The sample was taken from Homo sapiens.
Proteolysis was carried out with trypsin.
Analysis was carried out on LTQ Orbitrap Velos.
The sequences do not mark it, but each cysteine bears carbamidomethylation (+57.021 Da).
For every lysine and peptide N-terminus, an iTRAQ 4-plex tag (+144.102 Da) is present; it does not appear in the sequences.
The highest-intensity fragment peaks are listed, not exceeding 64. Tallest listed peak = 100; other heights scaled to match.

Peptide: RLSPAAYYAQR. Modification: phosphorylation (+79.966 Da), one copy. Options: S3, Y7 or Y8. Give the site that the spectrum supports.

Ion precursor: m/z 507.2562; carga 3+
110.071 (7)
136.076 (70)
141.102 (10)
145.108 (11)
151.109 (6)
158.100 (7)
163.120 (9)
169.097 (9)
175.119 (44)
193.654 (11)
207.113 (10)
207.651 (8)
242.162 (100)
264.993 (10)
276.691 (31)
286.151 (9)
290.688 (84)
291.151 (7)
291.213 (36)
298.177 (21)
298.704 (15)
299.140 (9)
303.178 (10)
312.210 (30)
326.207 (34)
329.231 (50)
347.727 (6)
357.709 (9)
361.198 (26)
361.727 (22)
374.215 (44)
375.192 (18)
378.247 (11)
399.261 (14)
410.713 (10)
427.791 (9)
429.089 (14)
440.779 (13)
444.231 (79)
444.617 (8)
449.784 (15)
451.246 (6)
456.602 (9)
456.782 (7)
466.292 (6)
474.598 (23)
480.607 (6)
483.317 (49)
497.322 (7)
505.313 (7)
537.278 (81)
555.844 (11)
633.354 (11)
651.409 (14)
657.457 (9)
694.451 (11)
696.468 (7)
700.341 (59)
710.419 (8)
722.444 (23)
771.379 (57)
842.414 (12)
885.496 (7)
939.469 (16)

b_5++ at 375.192, y_5 at 700.341 and y_6 at 771.379 can be explained by S3 but not by Y7. With the modification on S3 there is a fit to y_4 at 537.278, y_5 at 700.341 and y_6 at 771.379; with it on Y8 there is not. Position of the modification: S3. Written out: RLS(+79.97)PAAYYAQR.

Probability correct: 0.99
Peaks accounted for: 136.076 [imm(Y)]; 141.102 [internal PA-CO]; 145.108 [intact tag]; 151.109 [b_1++]; 169.097 [internal PA]; 175.119 [y_1]; 207.651 [b_2++]; 242.162 [b_3-H3PO4++]; 286.151 [y_2-NH3]; 290.688 [b_4-H3PO4++]; 291.151 [b_3++]; 303.178 [y_2]; 326.207 [b_5-H3PO4++]; 361.727 [b_6-H3PO4++]; 374.215 [y_3]; 375.192 [b_5++]; 410.713 [b_6++]; 474.598 [p-H3PO4+++]; 483.317 [b_3-H3PO4]; 537.278 [y_4]; 651.409 [b_5-H3PO4]; 700.341 [y_5]; 722.444 [b_6-H3PO4]; 771.379 [y_6]; 842.414 [y_7]; 939.469 [y_8]